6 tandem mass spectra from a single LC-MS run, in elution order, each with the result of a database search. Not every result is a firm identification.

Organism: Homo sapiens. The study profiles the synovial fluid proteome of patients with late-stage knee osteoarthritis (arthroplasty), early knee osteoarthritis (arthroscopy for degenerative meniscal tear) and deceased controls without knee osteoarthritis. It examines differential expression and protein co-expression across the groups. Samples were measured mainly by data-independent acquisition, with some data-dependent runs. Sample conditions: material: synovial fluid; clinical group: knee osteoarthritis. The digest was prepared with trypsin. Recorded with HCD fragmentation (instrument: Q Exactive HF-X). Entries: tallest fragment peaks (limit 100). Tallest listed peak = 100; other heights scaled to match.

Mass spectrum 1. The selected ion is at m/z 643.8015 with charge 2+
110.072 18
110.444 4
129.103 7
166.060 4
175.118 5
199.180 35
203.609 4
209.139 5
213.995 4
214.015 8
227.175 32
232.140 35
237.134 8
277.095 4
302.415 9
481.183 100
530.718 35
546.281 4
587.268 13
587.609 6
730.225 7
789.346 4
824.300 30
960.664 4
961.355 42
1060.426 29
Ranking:
1) LIVHN(-17.03)GYC(+57.02)DGR (likely)
Interpreted peaks:
175.118: y1
232.140: y2
824.300: y7
961.355: y8
481.183: y8(2+)
1060.426: y9
530.718: y9(2+)
227.175: b2
199.180: a2
209.139: int(VH-28)
237.134: int(VH)
110.072: imm H

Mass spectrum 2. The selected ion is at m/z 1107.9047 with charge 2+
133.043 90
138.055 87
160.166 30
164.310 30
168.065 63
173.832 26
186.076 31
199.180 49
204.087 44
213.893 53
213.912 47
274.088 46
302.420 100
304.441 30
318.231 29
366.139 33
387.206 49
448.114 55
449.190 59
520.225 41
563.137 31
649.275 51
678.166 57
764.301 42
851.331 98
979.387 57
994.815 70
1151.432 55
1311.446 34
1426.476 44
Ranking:
1) LLC(+57.02)N(+0.98)GDN(+0.98)DC(+57.02)GDQSDEANC(+57.02)R (very likely)
Theoretical neutral mass: 2213.7896 Da
Interpreted peaks:
449.190: y3
520.225: y4
649.275: y5
764.301: y6
851.331: y7
979.387: y8
1151.432: y10
1311.446: y11
1426.476: y12
994.815: y17(2+)
387.206: b3
199.180: a2
448.114: int(C(+57.02)N(+0.98)GD)
133.043: imm C(cam)

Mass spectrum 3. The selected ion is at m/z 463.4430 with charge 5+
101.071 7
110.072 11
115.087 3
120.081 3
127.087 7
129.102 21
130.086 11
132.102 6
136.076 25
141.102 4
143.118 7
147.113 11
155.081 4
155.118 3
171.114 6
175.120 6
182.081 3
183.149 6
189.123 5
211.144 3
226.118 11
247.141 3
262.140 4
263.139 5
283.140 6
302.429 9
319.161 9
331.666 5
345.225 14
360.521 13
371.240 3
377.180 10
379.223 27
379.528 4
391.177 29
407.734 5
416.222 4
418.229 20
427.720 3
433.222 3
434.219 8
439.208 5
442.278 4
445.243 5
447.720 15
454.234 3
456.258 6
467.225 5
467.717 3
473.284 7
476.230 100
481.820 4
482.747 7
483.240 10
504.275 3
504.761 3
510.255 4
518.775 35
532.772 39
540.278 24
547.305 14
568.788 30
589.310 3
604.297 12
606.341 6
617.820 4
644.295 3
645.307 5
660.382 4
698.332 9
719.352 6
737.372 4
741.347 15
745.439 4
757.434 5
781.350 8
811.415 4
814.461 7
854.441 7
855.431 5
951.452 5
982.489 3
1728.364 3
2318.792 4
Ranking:
1) K(+57.02)AEEEHLGILGPQLHADVGDK (long shot)
2) KAEEEH(+57.02)LGILGPQLHADVGDK (long shot)
3) KAEEE(+57.02)HLGILGPQLHADVGDK (long shot)
4) KAEE(+57.02)EHLGILGPQLHADVGDK (long shot)
Interpreted peaks, assuming the first:
147.113: y1
262.140: y2
319.161: y3
418.229: y4
604.297: y6
741.347: y7
854.441: y8
427.720: y8(2+)
982.489: y9
540.278: y10(2+)
360.521: y10(3+)
568.788: y11(2+)
379.528: y11(3+)
644.295: b5
781.350: b6
391.177: b6(2+)
447.720: b7(2+)
951.452: b8
476.230: b8(2+)
532.772: b9(2+)
589.310: b10(2+)
617.820: b11(2+)
129.102: y1-18
130.086: y1-17
482.747: y9-18(2+)
483.240: y9-17(2+)
120.081: b2-18(2+)
439.208: b7-17(2+)
467.225: b8-18(2+)
467.717: b8-17(2+)
127.087: int(GP-28)
143.118: int(LG-28)
155.081: int(GP)
171.114: int(LG)
226.118: int(PQ)
283.140: int(GPQ)
101.071: imm Q
110.072: imm H

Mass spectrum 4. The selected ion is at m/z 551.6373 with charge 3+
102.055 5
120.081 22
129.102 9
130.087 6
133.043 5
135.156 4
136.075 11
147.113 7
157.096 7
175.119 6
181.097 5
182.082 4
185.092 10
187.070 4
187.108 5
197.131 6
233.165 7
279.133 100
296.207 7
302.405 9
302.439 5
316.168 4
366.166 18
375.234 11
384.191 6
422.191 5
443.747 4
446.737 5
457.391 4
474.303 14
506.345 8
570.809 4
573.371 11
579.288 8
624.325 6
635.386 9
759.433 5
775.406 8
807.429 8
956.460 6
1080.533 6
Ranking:
1) (+26.02)-RIPIEDGSGEVVLSR (very likely)
Theoretical neutral mass: 1651.8893 Da
Interpreted peaks:
175.119: y1
375.234: y3
474.303: y4
573.371: y5
759.433: y7
296.207: b2
197.131: b3(2+)
506.345: b4
635.386: b5
807.429: b7
1080.533: b10
102.055: imm E

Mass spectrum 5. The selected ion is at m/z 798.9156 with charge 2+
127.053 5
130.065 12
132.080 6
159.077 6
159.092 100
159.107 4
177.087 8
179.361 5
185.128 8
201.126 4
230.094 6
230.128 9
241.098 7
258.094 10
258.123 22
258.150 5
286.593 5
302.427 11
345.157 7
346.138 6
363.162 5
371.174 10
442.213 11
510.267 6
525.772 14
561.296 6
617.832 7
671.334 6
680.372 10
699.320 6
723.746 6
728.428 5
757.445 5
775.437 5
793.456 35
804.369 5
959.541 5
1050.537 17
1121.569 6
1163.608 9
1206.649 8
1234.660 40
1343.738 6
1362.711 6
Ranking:
1) LAVTTHGLPC(+57.02)LAWAS (near certain)
Theoretical neutral mass: 1595.8130 Da | Termini: one end was not made by the enzyme
Interpreted peaks:
177.087: y2
363.162: y3
804.369: y7
185.128: b2
680.372: b7
793.456: b8
1050.537: b10
525.772: b10(2+)
1234.660: b12
617.832: b12(2+)
159.077: y2-18
345.157: y3-18
775.437: b8-18
230.128: int(AW-28)
258.123: int(AW)
371.174: int(LPC(+57.02))
442.213: int(PC(+57.02)LA)
159.092: imm W

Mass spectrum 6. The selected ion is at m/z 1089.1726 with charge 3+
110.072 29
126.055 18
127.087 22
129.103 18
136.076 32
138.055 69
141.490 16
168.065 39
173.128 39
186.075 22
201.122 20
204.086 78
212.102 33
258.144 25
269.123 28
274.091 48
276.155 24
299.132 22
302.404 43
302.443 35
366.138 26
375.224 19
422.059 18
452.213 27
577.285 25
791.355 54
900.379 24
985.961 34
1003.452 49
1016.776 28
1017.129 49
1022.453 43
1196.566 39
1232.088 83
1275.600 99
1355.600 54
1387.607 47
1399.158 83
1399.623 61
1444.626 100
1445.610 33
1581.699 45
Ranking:
1) SLGPNSC(+57.02)SAN(-17.03)GPGLYLIHGPNLYC(+57.02)YSDVEK (likely)
Interpreted peaks:
276.155: y2
375.224: y3
577.285: y5
900.379: y7
1387.607: y11
1444.626: y12
1581.699: y13
791.355: y13(2+)
985.961: y16(2+)
1196.566: y21(2+)
1232.088: y22(2+)
1275.600: y23(2+)
1355.600: y24(2+)
1399.158: y25(2+)
1003.452: y27(3+)
201.122: b2
258.144: b3
129.103: y1-18
452.213: b5-17
173.128: a2
212.102: int(PN)
269.123: int(GPN)
299.132: int(PNS)
110.072: imm H
136.076: imm Y